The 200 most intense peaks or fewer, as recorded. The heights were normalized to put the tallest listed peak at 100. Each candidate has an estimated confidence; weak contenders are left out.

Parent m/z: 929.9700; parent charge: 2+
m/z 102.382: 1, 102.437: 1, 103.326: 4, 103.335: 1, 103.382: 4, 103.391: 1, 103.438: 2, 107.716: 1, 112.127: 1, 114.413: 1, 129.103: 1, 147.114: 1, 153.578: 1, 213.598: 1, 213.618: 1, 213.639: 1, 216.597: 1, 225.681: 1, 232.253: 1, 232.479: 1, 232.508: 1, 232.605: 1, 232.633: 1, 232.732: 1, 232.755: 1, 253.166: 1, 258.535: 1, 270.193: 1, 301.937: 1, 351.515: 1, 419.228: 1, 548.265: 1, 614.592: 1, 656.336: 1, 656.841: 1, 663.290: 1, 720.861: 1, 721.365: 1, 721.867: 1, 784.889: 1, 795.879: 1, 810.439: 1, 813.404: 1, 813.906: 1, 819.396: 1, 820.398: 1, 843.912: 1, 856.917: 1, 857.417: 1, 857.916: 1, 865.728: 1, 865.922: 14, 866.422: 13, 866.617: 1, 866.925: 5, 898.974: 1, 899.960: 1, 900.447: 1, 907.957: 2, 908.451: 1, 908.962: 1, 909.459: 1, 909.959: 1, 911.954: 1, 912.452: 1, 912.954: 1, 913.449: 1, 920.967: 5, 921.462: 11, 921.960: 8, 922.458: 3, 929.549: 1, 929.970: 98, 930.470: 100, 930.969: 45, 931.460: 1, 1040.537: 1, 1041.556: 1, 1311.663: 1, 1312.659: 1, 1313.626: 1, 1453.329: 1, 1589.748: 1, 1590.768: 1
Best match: LRIYYTTERDEQGSK - 0.99
Calculated mass: 1857.9221 Da
Matched intensity: 82%
Backbone bonds with an ion: 9 of 14
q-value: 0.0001
Organism: Mus musculus
Stretches of unproven order: L1-R2, I3-T6, T7-E8
Identified fragments: 129.103 is y1-H2O+; 147.114 is y1+; 253.166 is b2-NH3+; 270.193 is b2+; 419.228 is y4+; 548.265 is y5+; 656.336 is b10++; 656.841 is b10++ iso1; 663.290 is y6+; 720.861 is b11++; 721.365 is b11++ iso1; 721.867 is b11++ iso2; 784.889 is b12++; 810.439 is b6+; 813.404 is b13++; 813.906 is b13++ iso1; 819.396 is y7+; 820.398 is y7+ iso1; 856.917 is b14++; 857.417 is b14++ iso1; 857.916 is b14++ iso2; 920.967 is prec-H2O++; 921.462 is prec-NH3++; 921.960 is prec-NH3++ iso1; 922.458 is prec-NH3++ iso2; 929.970 is prec++; 930.470 is prec++ iso1; 930.969 is prec++ iso2; 1040.537 is b8+; 1311.663 is b10+; 1312.659 is b10+ iso1; 1589.748 is y13+

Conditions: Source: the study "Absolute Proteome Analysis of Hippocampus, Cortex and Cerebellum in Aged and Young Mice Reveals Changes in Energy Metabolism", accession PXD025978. Organism: Mus musculus. Protein digestion was performed with trypsin. Tandem mass spectra were obtained on Q Exactive HF by means of HCD fragmentation.